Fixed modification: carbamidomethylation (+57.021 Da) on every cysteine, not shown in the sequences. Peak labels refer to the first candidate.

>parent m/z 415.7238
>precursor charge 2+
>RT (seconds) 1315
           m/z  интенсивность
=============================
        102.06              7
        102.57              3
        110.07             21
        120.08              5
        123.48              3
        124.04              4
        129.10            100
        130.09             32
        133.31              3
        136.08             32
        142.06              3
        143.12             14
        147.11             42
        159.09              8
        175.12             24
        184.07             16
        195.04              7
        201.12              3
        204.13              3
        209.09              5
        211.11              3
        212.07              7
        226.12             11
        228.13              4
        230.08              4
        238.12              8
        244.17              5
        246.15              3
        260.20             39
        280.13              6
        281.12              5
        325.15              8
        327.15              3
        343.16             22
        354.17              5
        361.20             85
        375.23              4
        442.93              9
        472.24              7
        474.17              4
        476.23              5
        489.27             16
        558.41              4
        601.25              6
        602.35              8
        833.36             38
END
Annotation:
- y1 +K, 147.11
- y2 +I, 260.20
- y3 +D, 375.23
- y4 +N, 489.27
- y5 +L, 602.35
- y1-H2O, 129.10
- y1-NH3, 130.09
- y4-NH3, 472.24
- b2-NH3, 212.07
- b3-NH3, 325.15
- int(LND), 343.16
Call: NNLNDIK (99%)
Modified residues: none
Monoisotopic mass: 829.4294 Da
Explained intensity: 44%
Bond coverage: 5 of 6
Stretches of unproven order: none

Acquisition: The sample: material: cell pellet. The digesting enzyme was trypsin. Note that the instrument was Q Exactive.